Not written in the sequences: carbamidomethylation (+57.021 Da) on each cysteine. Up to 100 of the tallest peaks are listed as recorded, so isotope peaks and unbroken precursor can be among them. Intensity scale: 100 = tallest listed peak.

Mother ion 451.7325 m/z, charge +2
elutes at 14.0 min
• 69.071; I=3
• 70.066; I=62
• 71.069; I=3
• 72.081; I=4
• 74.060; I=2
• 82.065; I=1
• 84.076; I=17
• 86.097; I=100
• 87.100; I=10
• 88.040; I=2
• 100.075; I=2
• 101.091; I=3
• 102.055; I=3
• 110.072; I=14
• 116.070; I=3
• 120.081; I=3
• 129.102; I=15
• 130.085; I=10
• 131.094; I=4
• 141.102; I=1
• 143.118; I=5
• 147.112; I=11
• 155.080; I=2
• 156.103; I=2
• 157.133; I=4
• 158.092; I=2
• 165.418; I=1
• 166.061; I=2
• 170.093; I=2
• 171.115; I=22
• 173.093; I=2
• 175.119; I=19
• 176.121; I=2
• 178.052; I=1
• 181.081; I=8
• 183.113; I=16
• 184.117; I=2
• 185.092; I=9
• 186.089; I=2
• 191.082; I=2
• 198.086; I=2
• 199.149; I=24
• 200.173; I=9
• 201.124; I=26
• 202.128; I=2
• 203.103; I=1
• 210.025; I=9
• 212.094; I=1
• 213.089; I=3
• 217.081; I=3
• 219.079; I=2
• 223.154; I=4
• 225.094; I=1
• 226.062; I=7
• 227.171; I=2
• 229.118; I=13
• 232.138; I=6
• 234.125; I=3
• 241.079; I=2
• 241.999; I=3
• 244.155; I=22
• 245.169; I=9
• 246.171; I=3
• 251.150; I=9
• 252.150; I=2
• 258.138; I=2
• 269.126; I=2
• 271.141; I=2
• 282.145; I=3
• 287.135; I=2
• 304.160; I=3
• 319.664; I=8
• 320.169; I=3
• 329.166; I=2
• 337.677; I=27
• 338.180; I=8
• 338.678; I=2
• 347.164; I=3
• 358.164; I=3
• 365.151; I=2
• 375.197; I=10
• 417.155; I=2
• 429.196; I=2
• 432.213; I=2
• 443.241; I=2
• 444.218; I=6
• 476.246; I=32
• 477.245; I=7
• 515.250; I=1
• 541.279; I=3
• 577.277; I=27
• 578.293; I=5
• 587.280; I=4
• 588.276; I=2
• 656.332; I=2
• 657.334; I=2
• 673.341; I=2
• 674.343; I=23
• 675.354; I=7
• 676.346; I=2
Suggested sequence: IDPTTAER, probability 98%
Modified residues: none; Elemental formula: C37H63N11O15; Mass error: -0.1 ppm; Explained intensity: 49%; Bonds covered: 5 of 7; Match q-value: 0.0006; Taxon: Streptococcus pneumoniae; Observed mass: 901.450 Da
Fragment annotation:
175.119 y(1)
304.160 y(2)
375.197 y(3)
476.246 y(4)
674.343 y(6)
337.677 y(6)^2
229.118 b(2)
158.092 y(1)-NH3
287.135 y(2)-NH3
656.332 y(6)-H2O
329.166 y(6)-NH3^2
201.124 a(2)
155.080 TA-H2O internal
173.093 TA internal
185.092 DP-CO internal
203.103 TT internal
213.089 DP internal
70.066 Imm-P
74.060 Imm-T
86.097 Imm-L/I
88.040 Imm-D
102.055 Imm-E
71.069 Imm-P M+1
87.100 Imm-L/I M+1
176.121 y(1) M+1
202.128 a(2) M+1
338.180 y(6)^2 M+1
338.678 y(6)^2 M+2

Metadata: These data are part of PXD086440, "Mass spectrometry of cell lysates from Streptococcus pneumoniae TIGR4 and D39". Organisms in this study: Streptococcus pneumoniae TIGR4 and Streptococcus pneumoniae D39. Cell lysates of Streptococcus pneumoniae strains TIGR4, a TIGR4 prp deletion mutant and D39 were fractionated by size-exclusion chromatography to identify an unknown protease. Protein bands from SDS-PAGE of the collected fractions were excised and identified by LC-MS/MS. Digestion protease: trypsin. Note that the instrument was Q Exactive HF.